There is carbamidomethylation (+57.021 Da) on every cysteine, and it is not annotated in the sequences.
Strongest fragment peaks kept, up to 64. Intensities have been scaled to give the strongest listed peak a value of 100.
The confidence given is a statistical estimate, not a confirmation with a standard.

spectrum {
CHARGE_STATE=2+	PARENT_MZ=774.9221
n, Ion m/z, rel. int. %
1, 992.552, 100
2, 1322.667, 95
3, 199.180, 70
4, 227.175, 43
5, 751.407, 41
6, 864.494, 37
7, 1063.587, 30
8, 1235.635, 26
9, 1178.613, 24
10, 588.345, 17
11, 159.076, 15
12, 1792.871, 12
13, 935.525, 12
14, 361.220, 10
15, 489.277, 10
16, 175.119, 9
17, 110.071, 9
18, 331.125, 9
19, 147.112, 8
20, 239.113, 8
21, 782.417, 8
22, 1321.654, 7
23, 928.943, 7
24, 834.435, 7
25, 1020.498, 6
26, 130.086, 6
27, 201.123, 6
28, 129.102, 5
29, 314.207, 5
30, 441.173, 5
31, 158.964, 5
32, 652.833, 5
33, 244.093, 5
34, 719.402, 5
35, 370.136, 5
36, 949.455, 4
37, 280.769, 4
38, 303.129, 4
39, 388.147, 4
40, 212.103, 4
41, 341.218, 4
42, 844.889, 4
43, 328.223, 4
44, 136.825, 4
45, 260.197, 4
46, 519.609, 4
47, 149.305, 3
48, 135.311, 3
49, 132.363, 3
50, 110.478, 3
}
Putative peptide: ILSGN[Deamidated]AGALYVQSVR (secure, 99%)
Monoisotopic mass: 1547.8308 Da
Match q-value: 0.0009
Protein match: Copper resistance protein CopD (NVIE_013130, A0A060HJ45)
Residues: 122-136
Residues whose order the peaks leave open: S13-V14
Matched peaks:
* 175.119 = y1
* 361.220 = y3
* 489.277 = y4
* 588.345 = y5
* 751.407 = y6
* 864.494 = y7
* 935.525 = y8
* 992.552 = y9
* 1063.587 = y10
* 1178.613 = y11
* 1235.635 = y12
* 1322.667 = y13
* 227.175 = b2
* 314.207 = b3
* 652.833 = y13-H2O(2+)
* 199.180 = a2
* 201.123 = internal LS
* 244.093 = internal GN[Deamidated]A
* 331.125 = internal SGN[Deamidated]A

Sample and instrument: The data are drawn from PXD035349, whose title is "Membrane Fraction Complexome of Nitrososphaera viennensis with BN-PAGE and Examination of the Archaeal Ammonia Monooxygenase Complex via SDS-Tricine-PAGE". Sample: Nitrososphaera viennensis EN76. Sample conditions: strain: EN76; material: membrane fraction; medium: freshwater medium with ammonium chloride and pyruvate; setting: continuous bioreactor culture; extract: n-dodecyl-beta-D-maltoside solubilised membrane proteins, gel bands. Proteins were digested with trypsin. The instrument used was Q Exactive HF. Fragment peaks have been charge-reduced to 1+ wherever their charge could be determined.